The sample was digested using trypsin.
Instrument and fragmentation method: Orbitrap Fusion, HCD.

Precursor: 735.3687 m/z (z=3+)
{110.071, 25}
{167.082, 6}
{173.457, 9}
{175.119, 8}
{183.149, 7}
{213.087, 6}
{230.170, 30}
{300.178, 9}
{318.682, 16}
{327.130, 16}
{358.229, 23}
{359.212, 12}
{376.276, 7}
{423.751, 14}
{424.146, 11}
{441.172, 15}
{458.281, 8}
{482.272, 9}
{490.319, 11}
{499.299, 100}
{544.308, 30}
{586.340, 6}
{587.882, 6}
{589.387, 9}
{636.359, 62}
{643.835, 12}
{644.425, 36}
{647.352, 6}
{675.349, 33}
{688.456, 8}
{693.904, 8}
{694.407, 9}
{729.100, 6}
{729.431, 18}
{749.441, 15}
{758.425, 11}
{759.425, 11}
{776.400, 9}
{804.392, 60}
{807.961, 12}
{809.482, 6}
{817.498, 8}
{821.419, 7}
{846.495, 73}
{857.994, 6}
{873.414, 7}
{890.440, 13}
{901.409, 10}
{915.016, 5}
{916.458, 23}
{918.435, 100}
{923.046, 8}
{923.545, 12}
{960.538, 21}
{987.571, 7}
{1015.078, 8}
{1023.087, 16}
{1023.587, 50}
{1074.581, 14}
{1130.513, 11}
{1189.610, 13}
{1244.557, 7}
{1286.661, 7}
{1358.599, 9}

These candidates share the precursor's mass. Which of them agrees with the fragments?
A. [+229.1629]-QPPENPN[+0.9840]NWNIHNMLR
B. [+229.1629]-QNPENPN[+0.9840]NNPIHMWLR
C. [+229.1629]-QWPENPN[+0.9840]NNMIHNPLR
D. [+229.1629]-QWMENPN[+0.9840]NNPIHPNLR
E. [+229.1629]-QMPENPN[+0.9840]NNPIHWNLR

The answer is [+229.1629]-QWMENPN[+0.9840]NNPIHPNLR, option D.

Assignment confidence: very high, 98%
Assigned peaks:
y(1): 175.119
y(4): 499.299
y(5): 636.359
y(5)^2+: 318.682
y(6): 749.441
y(7): 846.495
y(7)^2+: 423.751
y(8): 960.538
y(9): 1074.581
y(10): 1189.610
y(11): 1286.661
y(11)^2+: 643.835
b(1): 358.229
b(2): 544.308
b(3): 675.349
b(4): 804.392
b(5): 918.435
b(7): 1130.513
b(8): 1244.557
b(9): 1358.599
y(4)-NH3: 482.272
b(5)-NH3: 901.409
a(3): 647.352
a(4): 776.400
a(5): 890.440
PN[+0.9840] internal: 213.087
NPN[+0.9840] internal: 327.130
NPN[+0.9840]N internal: 441.172
immonium H: 110.071
cleaved tag: 230.170